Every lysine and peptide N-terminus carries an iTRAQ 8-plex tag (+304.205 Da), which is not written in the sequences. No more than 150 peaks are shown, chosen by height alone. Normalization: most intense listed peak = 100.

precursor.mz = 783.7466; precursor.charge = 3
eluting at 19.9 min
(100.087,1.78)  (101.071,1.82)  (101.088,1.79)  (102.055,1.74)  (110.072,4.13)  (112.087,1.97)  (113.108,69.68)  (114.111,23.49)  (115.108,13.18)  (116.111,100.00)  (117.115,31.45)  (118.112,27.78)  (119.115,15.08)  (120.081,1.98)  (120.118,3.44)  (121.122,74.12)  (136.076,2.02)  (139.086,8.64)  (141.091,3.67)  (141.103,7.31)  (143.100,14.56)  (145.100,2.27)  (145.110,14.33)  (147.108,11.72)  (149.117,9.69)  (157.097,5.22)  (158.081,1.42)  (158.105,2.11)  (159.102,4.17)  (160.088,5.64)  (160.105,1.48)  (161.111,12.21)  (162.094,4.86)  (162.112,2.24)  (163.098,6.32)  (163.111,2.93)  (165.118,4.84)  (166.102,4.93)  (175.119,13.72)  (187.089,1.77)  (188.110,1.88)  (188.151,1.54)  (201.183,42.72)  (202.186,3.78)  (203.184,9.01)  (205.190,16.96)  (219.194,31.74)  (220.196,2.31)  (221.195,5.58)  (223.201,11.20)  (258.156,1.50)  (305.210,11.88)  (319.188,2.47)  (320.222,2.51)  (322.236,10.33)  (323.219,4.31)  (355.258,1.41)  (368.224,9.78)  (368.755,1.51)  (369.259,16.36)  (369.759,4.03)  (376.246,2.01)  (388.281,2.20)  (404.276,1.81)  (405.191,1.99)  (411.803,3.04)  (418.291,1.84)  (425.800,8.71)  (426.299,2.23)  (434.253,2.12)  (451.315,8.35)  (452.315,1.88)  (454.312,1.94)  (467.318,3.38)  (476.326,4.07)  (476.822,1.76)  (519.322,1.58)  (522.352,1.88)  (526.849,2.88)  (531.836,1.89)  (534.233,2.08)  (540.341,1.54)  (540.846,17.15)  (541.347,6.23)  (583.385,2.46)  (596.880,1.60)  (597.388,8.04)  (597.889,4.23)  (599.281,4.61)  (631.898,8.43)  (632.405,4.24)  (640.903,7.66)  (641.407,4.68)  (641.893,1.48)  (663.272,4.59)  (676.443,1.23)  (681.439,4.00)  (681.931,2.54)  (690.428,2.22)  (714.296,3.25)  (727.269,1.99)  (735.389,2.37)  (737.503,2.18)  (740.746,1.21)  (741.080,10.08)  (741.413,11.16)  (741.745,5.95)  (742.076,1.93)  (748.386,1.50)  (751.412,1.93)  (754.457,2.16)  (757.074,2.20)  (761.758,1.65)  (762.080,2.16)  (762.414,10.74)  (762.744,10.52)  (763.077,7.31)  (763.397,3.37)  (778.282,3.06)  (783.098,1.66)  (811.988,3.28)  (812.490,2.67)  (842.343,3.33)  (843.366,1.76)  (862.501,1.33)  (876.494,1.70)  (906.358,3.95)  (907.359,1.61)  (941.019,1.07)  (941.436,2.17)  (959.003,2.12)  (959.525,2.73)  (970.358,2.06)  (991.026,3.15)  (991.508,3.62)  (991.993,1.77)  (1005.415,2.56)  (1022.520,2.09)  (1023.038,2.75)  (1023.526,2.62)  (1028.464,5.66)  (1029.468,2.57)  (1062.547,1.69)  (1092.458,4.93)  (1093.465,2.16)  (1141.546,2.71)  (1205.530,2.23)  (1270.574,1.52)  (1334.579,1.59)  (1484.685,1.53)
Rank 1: KLTELSVQDEEM[+15.9949]M[+15.9949]R (99%)
Mods: oxidation on M12 and oxidation on M13
Elemental formula: C84[13C]14H169N25[15N]2O34S2
Error: +0.1 ppm
Backbone bonds with an ion: 12 of 13
Neutral mass: 2348.218 Da
Stretches of unproven order: none
Interpreted peaks: 101.07 [imm Q], 102.06 [imm E], 112.09 [imm R-NH3], 113.11 [tag reporter], 114.11 [tag reporter], 115.11 [tag reporter], 116.11 [tag reporter], 117.12 [tag reporter], 118.11 [tag reporter], 119.12 [tag reporter], 120.12 [tag reporter], 121.12 [tag reporter], 175.12 [y1], 258.16 [y2-CH4SO], 305.21 [tag ion], 369.26 [b1(2+)], 369.76 [b1(2+) M+1], 405.19 [y3-CH4SO], 425.80 [b2(2+)], 426.30 [b2(2+) M+1], 467.32 [b3-H2O(2+)], 476.33 [b3(2+)], 531.84 [b4-H2O(2+)], 534.23 [y4-CH4SO], 540.85 [b4(2+)], 541.35 [b4(2+) M+1], 597.39 [b5(2+)], 597.89 [b5(2+) M+1], 631.90 [b6-H2O(2+)], 632.41 [b6-H2O(2+) M+1], 640.90 [b6(2+)], 641.41 [b6(2+) M+1], 663.27 [y5-CH4SO], 681.44 [b7-H2O(2+)], 681.93 [b7-NH3(2+)], 690.43 [b7(2+)], 727.27 [y5], 737.50 [b1], 754.46 [b8(2+)], 762.41 [p-CH4SO(3+)], 762.74 [p-CH4SO(3+) M+1], 763.08 [p-CH4SO(3+) M+2], 811.99 [b9(2+)], 812.49 [b9(2+) M+1], 876.49 [b10(2+)], 906.36 [y7-CH4SO], 907.36 [y7-CH4SO M+1], 941.02 [b11(2+)], 970.36 [y7], 1092.46 [y9-CH4SO], 1093.47 [y9-CH4SO M+1], 1334.58 [y11-CH4SO]

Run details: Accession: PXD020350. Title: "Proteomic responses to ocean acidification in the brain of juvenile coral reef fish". In terms of species, the sample is from Acanthochromis polyacanthus. Recorded for this sample: material: whole brain; time: juvenile, 5 weeks old; extract: protein, tryptic peptides, SCX fractionated; mixed channels: control and elevated CO2 (short-term, long-term, inter-generational) for sensitive and tolerant parental phenotypes. The protease here was trypsin. Spectrometer: Q Exactive HF.